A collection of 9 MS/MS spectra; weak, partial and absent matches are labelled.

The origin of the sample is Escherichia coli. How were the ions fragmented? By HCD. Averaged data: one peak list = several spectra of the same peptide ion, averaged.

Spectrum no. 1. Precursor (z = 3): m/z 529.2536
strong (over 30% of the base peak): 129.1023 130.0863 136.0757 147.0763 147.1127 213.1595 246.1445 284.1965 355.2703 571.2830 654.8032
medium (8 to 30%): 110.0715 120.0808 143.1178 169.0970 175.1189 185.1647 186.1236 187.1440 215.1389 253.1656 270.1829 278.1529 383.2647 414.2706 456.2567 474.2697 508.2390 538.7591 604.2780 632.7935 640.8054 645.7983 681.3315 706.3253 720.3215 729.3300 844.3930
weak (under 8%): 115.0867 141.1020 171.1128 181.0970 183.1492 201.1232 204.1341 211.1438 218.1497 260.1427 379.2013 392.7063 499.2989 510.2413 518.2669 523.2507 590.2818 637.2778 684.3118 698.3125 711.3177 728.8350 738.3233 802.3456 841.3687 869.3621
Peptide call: IRGEN[Deamidated]GRYEMTMK (confidence 0.99)
Modifications: deamidation on N5
Cleavages seen: 7 of 12
Protein match: Inorganic triphosphatase (ygiF, P30871)
Position in protein: 57-69
Species: Escherichia coli
Fragment matches: y1-H2O at 129.1023, y1 at 147.1127, y1-NH3 at 130.0863, b5 at 571.2830, immonium Y at 136.0757, b11++ at 654.8032, y8++ at 508.2390, b9++ at 538.7591, b12++ at 720.3215, y2 at 278.1529, b11-H2O++ at 645.7983, b10++ at 604.2780, b2-NH3 at 253.1656, b4 at 456.2567, y3-H2O++ at 181.0970, y3 at 379.2013, prec-H2O+++ at 523.2507, y4 at 510.2413, b7++ at 392.7063, b12-H2O++ at 711.3177, y2-H2O at 260.1427, y6 at 802.3456

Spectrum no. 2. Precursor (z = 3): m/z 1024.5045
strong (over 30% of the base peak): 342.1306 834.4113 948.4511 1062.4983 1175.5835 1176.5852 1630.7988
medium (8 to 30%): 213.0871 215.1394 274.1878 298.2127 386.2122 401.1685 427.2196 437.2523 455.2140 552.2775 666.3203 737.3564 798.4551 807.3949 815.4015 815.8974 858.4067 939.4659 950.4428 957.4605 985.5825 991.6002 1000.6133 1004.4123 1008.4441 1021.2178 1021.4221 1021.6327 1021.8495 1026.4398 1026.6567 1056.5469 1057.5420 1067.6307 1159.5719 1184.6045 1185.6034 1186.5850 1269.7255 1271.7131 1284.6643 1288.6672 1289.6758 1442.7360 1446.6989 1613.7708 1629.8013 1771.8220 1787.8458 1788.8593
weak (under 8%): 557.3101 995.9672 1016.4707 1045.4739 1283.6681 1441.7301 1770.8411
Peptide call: IAIMQN[Deamidated]GEVVQVGTPDEILN[Deamidated]NPANDYVR (confidence 0.90) / IAIMQN[Deamidated]GEVVQ[Deamidated]VGTPDEILNNPANDYVR (confidence 0.05)
The doubt is over which residue is modified.
Modifications: deamidation on N6 and deamidation on N20
Cleavages seen: 17 of 27
Protein match: Glycine betaine/proline betaine transport system ATP-binding protein ProV (proV, P14175)
Position in protein: 235-262
Species: Escherichia coli
Fragment matches, assuming the first: y7 at 834.4113, int(PDE) at 342.1306, y10 at 1176.5852, y14 at 1630.7988, y8 at 948.4511, b3 at 298.2127, y3 at 437.2523, b9 at 957.4605, int(PDEI) at 455.2140, int(PD) at 213.0871, b10 iso1 at 1057.5420, b8 at 858.4067, y16 at 1788.8593, y11 at 1289.6758, b11 iso1 at 1185.6034, b10 at 1056.5469, y5 at 666.3203, y4 at 552.2775, b11 at 1184.6045, b12 iso1 at 1284.6643, y14++ at 815.8974, y2 at 274.1878, y14-NH3 at 1613.7708, y6 at 737.3564, b9-H2O at 939.4659, int(N[Deamidated]GEV) at 401.1685, y16-NH3 at 1771.8220, b14 iso1 at 1442.7360, y14-NH3++ at 807.3949, b5 at 557.3101, b12 at 1283.6681, y9-H2O at 1045.4739, b14 at 1441.7301, y16-H2O at 1770.8411

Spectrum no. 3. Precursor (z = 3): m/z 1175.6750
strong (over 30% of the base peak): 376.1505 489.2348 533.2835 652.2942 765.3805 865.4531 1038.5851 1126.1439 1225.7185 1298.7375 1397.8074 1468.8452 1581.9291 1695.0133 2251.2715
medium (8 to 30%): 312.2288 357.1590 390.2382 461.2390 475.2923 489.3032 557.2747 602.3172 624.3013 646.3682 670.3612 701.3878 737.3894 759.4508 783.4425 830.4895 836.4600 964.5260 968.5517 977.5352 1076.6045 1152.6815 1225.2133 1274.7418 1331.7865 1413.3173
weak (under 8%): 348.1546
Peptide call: IVPDYLYLVVVPVC[Carbamidomethyl]SLILAVFLAHALIGPFGR (confidence 0.90)
Modifications: carbamidomethylation on C14
Cleavages seen: 14 of 31
Protein match: PTS system trehalose-specific EIIBC component (treB, P36672)
Position in protein: 252-283
Species: Escherichia coli
Fragment matches: y21++ at 1126.1439, int(PDYLYL) at 765.3805, y12 at 1298.7375, int(PDY) at 376.1505, y14 at 1468.8452, int(PDYL) at 489.2348, y15 at 1581.9291, y13 at 1397.8074, y5 at 533.2835, y21 at 2251.2715, y10 at 1038.5851, int(PDYLY) at 652.2942, y23++ iso1 at 1225.7185, y16 at 1695.0133, int(PVC[Carbamidomethyl]SLI) at 670.3612, y8 at 830.4895, y23++ at 1225.2133, int(PVC[Carbamidomethyl]SL) at 557.2747, b8 at 977.5352, y7 at 759.4508, int(PVC[Carbamidomethyl]) at 357.1590, y6 at 646.3682, b11 at 1274.7418, int(YLVV) at 475.2923, int(LVV) at 312.2288, int(LYLV) at 489.3032, b6 at 701.3878, b9 at 1076.6045, int(LYL) at 390.2382

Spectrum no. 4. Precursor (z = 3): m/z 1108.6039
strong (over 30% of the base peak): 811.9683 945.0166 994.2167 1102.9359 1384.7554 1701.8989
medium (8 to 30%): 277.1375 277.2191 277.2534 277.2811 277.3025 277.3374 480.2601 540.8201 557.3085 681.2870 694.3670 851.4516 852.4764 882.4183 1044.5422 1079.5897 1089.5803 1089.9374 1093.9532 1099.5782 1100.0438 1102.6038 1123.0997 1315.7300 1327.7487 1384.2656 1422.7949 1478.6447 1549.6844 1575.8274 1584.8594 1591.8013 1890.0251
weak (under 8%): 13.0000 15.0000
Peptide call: ITEGRHPVVEQVLNEPFIANPLNLSPQRR (confidence 0.60)
Fragment matches: prec-NH3+++ at 1102.9359, y14++ at 811.9683, b25++ at 1384.7554, y26+++ at 994.2167, b15 at 1701.8989, prec-H2O+++ at 1102.6038, y24++ at 1384.2656, b5 at 557.3085, y7-H2O at 852.4764, y23++ at 1315.7300, b15++ at 851.4516, y9++ at 540.8201, b6 at 694.3670

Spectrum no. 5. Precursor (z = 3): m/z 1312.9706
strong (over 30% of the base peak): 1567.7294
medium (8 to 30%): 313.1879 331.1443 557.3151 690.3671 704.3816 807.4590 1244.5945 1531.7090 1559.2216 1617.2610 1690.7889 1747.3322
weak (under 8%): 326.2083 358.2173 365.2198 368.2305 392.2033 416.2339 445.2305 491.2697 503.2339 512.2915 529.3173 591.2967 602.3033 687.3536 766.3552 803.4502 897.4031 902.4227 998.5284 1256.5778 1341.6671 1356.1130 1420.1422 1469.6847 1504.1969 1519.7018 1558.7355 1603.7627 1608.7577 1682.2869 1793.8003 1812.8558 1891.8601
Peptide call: IAQMIFVPVVQAEFNLVEDFDATDRGEGGFGHSGRQ (confidence 0.90)
Modifications: none
Cleavages seen: 12 of 35
Protein match: Deoxyuridine 5'-triphosphate nucleotidohydrolase (dut, P06968)
Position in protein: 117-152
Species: Escherichia coli
Fragment matches: y29++ at 1567.7294, y31++ at 1690.7889, b3 at 313.1879, y30++ at 1617.2610, y29-NH3++ at 1559.2216, y15 at 1531.7090, y12 at 1244.5945, b6 at 704.3816, int(AQM) at 331.1443, y32++ at 1747.3322, b5 at 557.3151, y17 at 1793.8003, y9 at 902.4227, b7 at 803.4502, int(MIF) at 392.2033, y29-H2O++ at 1558.7355, int(MIFV) at 491.2697, y27++ at 1469.6847, y31-NH3++ at 1682.2869, a5 at 529.3173, y33++ at 1812.8558, y17++ at 897.4031, y25++ at 1356.1130, y30-NH3++ at 1608.7577, y26++ at 1420.1422, y15++ at 766.3552, b6-NH3 at 687.3536

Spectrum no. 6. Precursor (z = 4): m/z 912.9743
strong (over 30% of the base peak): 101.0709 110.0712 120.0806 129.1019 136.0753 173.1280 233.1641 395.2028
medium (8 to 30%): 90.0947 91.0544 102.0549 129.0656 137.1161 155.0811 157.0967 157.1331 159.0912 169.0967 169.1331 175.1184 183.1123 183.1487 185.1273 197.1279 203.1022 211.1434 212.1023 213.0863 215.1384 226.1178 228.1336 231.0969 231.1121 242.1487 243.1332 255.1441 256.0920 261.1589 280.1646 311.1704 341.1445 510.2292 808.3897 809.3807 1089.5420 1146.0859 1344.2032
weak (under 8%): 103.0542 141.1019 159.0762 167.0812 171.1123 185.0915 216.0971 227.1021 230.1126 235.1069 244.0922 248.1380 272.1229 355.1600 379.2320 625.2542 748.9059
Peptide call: IFTEDGVSIPVTVIEVEANRVTQVKDLAN[Deamidated]DGYR (confidence 0.85) / IFTEDGVSIPVTVIEVEAN[Deamidated]RVTQVKDLANDGYR (confidence 0.05)
The doubt is over which residue is modified.
Modifications: deamidation on N29
Cleavages seen: 9 of 32
Protein match: Large ribosomal subunit protein uL3 (rplC, P60438)
Position in protein: 14-46
Species: Escherichia coli
Fragment matches, assuming the first: immonium F at 120.0806, immonium Q at 101.0709, immonium Y at 136.0753, y3 at 395.2028, a2 at 233.1641, y4 at 510.2292, b2 at 261.1589, immonium E at 102.0549, y24++ at 1344.2032, y1 at 175.1184, y7 at 809.3807, y20++ at 1146.0859, y19++ at 1089.5420, int(DGV) at 272.1229, y5 at 625.2542

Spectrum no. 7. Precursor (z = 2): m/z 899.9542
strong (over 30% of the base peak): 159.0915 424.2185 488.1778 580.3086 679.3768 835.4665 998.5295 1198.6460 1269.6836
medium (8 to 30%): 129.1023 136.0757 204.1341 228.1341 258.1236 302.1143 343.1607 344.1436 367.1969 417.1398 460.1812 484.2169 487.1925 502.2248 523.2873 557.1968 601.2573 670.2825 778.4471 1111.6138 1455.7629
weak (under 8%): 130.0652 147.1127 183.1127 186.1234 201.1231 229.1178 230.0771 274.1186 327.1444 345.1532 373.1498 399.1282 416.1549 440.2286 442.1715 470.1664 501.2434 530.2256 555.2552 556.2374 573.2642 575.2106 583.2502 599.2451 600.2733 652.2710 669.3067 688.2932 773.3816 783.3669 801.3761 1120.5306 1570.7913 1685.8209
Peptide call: IN[Deamidated]DWASIYGVVGVGYGK (confidence 0.99)
Modifications: deamidation on N2
Cleavages seen: 16 of 16
Protein match: Outer membrane protein X (ompX, P0A917)
Position in protein: 96-112
Species: Escherichia coli
Fragment matches: y10 at 998.5295, y6 at 580.3086, y4 at 424.2185, y12 at 1198.6460, y9 at 835.4665, y7 at 679.3768, y13 at 1269.6836, immonium W at 159.0915, int(N[Deamidated]DWA) at 488.1778, y11 at 1111.6138, y2 at 204.1341, b3 at 344.1436, int(N[Deamidated]DW) at 417.1398, b6-H2O at 670.2825, y5 at 523.2873, a4 at 502.2248, y3 at 367.1969, y1-H2O at 129.1023, int(WA) at 258.1236, y8 at 778.4471, y14 at 1455.7629, int(DW) at 302.1143, b5 at 601.2573, int(DWAS) at 460.1812, immonium Y at 136.0757, b7-H2O at 783.3669, b6 at 688.2932, y2-H2O at 186.1234, b4 at 530.2256, y1 at 147.1127, int(DWA) at 373.1498, int(DW-CO) at 274.1186, a5 at 573.2642, b2 at 229.1178, int(WAS) at 345.1532, int(WAS-H2O) at 327.1444, a7 at 773.3816, y15 at 1570.7913, b7 at 801.3761, y16 at 1685.8209, b5-H2O at 583.2502, b10 at 1120.5306, a2 at 201.1231

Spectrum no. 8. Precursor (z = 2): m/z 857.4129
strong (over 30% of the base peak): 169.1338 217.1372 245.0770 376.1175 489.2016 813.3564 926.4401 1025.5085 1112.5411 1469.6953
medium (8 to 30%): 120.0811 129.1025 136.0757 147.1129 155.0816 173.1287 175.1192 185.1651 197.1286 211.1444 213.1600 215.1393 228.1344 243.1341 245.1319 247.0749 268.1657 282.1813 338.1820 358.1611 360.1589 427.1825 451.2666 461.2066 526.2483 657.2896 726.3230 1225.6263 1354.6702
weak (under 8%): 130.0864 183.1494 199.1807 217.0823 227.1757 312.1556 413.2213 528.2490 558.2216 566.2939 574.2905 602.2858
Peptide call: IMDELSVISC[Carbamidomethyl]DLYR (confidence 0.99)
Modifications: carbamidomethylation on C10
Cleavages seen: 12 of 13
Fragment matches: y9 at 1112.5411, y7 at 926.4401, y6 at 813.3564, a2 at 217.1372, y8 at 1025.5085, int(MDE) at 376.1175, b4 at 489.2016, int(DE) at 245.0770, y12 at 1469.6953, y1 at 175.1192, int(DEL) at 358.1611, b3 at 360.1589, y10 at 1225.6263, y3 at 451.2666, b2 at 245.1319, immonium Y at 136.0757, int(MD) at 247.0749, int(VI-CO) at 185.1651, y5 at 726.3230, a4 at 461.2066, y11 at 1354.6702, int(EL) at 243.1341, y2 at 338.1820, int(EL-CO) at 215.1393, int(VI) at 213.1600, a5 at 574.2905, y4 at 566.2939, int(DE-CO) at 217.0823, b5 at 602.2858

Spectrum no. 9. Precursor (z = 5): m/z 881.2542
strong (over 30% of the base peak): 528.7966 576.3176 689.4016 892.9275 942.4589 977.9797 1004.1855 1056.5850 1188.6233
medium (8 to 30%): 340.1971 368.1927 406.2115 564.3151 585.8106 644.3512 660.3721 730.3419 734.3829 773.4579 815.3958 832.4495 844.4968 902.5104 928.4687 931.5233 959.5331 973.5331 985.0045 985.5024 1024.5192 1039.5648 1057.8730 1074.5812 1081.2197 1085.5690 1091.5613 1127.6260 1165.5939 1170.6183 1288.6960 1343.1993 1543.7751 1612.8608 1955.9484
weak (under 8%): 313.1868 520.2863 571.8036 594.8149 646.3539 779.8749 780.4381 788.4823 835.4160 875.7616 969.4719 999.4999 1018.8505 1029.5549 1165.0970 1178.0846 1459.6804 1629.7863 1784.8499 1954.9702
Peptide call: KFGVEVIAETNVPLDPNVHQAIAMVESDDVAPGNVLGIMQKG (confidence 0.30) / KFGVEVIAETNVPLDPNVHQAIAMVESDDVAGPNVLGIMQKG (confidence 0.30)
The peaks leave doubt about the order of one residue pair.
Fragment matches, assuming the first: b10-H2O at 1056.5850, b10-H2O++ at 528.7966, b11 at 1188.6233, y5 at 576.3176, b7 at 773.4579, b9 at 973.5331, b8 at 844.4968, y9 at 959.5331, b6 at 660.3721, b12++ at 644.3512, b10 at 1074.5812, int(PGNV) at 368.1927, b15 at 1612.8608, b20-H2O++ at 1085.5690, b11-H2O at 1170.6183, b11-H2O++ at 585.8106, b11++ at 594.8149, int(QAI) at 313.1868